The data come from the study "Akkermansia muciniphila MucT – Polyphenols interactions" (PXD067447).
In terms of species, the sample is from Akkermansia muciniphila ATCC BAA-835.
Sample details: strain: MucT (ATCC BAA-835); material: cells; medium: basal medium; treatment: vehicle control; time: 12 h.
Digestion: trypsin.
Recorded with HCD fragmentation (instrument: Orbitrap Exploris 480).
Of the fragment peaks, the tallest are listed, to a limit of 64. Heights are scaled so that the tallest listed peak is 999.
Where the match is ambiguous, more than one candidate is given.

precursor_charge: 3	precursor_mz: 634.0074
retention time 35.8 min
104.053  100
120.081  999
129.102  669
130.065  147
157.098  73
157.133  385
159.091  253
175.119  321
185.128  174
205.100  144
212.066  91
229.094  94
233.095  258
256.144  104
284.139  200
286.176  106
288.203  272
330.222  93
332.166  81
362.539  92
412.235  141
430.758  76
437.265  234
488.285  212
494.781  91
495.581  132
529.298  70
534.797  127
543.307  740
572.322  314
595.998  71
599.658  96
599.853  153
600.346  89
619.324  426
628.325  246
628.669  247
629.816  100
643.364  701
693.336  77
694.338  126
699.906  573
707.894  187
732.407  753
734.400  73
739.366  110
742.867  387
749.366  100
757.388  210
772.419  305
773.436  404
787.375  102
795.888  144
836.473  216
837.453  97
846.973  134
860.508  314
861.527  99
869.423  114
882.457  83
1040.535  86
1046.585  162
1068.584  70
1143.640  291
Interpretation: NNKEASLPWKLMAELR - 99%
Molecular formula: C84H138N24O24S
Calculated monoisotopic mass: 1899.0037 Da
Share of listed intensity explained: 37%
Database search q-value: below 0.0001
Source protein: Redoxin domain protein (Amuc_0260, B2UMF4)
Species: Akkermansia muciniphila
Measured neutral mass: 1899.000 Da
Order taken from the database: A5-L7, A13-E14
Annotated peaks: 732.41 [y6], 619.32 [y5], 175.12 [y1], 860.51 [y7], 572.32 [y9 2+], 772.42 [y13 2+], 1143.64 [y9], 288.20 [y2], 159.09 [imm(W)], 628.33 [prec-NH3 3+], 836.47 [y14 2+], 488.29 [y4], 757.39 [b7], 707.89 [y12 2+], 1046.59 [y8], 412.24 [int. PWK], 739.37 [b7-H2O], 104.05 [imm(M)], 229.09 [b2], 212.07 [b2-NH3], 1040.54 [b9], 430.76 [y7 2+], 596.00 [y15 3+]